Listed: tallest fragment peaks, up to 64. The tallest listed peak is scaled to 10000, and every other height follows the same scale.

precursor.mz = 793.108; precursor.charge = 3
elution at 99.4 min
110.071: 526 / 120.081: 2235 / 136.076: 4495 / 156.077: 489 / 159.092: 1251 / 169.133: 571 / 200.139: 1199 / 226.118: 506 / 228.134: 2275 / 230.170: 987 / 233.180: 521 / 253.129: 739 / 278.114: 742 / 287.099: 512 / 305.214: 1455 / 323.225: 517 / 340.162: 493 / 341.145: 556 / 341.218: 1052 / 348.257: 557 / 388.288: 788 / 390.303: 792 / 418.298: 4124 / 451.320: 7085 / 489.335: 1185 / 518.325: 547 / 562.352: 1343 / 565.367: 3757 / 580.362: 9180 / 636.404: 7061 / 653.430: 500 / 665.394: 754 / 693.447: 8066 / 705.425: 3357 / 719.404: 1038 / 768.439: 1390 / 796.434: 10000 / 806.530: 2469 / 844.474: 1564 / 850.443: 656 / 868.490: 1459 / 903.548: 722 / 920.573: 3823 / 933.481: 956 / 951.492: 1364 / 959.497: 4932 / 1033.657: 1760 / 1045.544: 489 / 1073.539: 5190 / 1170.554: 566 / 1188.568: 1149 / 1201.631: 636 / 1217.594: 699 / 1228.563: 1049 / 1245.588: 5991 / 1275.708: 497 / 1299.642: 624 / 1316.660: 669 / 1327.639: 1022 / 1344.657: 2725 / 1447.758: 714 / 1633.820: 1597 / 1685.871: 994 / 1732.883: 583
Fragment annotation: 451.320 y1, 580.362 y2, 693.447 y3, 806.530 y4, 920.573 y5, 1033.657 y6, 418.298 b1, 565.367 b2, 636.404 b3, 796.434 b4, 959.497 b5, 1073.539 b6, 1188.568 b7, 1245.588 b8, 1344.657 b9, 562.352 y2-H2O, 903.548 y5-NH3, 1170.554 b7-H2O, 1228.563 b8-NH3, 1327.639 b9-NH3, 390.303 a1, 768.439 a4, 1045.544 a6, 1217.594 a8, 1316.660 a9, 200.139 int. IN-CO, 228.134 int. IN, 278.114 int. YN, 287.099 int. NDG, 341.218 int. INL, 120.081 F immonium, 136.076 Y immonium, 305.214 intact tag
Candidates:
1. [TMTpro]-LFAC[Carbamidomethyl]YNDGVINLLEK[TMTpro] | 99%
Formula: C96[13C]14H175N21[15N]4O30S
Bond coverage: 14 of 14
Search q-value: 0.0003
Protein: Clathrin coat assembly protein AP180 (Snap91, Q05140)
Neutral mass: 2376.302 Da
Order taken from the database: none

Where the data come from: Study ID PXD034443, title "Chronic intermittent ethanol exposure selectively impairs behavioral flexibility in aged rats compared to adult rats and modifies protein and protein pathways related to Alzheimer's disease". organism=Rattus norvegicus. Sample details: material: hippocampus; time: young adult (8 weeks old at start); tmt mix: ethanol gavage and water gavage rats; fraction: 15. The digestion used trypsin. The instrument was Q Exactive HF.